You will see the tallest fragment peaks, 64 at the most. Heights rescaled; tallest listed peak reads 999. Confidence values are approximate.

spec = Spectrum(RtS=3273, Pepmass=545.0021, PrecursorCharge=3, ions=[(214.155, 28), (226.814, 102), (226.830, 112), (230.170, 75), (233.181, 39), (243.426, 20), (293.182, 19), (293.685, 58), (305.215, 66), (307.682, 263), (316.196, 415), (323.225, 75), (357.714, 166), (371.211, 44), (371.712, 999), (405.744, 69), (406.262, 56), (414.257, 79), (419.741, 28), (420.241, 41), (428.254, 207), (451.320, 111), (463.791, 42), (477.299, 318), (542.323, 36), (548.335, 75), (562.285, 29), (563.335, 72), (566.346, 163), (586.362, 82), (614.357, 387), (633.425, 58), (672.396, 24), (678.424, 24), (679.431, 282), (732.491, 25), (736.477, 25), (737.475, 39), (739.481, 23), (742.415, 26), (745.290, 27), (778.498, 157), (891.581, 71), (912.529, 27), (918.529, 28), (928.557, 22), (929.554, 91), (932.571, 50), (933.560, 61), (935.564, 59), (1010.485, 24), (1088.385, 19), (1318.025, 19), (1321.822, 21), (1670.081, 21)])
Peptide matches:
- (tmtpro)-TAHQLVLS(fo)K(tmtpro) - high
Elemental formula: C61[13C]14H127N15[15N]4O20
Calculated monoisotopic mass: 1631.9856 Da
Mass error: -0.7 ppm
Cleavages seen: 8 of 8
Observed mass: 1631.984 Da
Order not shown by the fragments: none
Assigned peaks: 305.215 [intact tag]; 307.682 [b3++]; 371.712 [b4++]; 406.262 [b1]; 419.741 [b5-NH3++]; 428.254 [b5++]; 451.320 [y1]; 477.299 [b2]; 548.335 [y2-H2O]; 566.346 [y2]; 586.362 [a3]; 614.357 [b3]; 679.431 [y3]; 742.415 [b4]; 778.498 [y4]; 891.581 [y5]

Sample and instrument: For digestion, trypsin was used. Acquired on Orbitrap Fusion Lumos.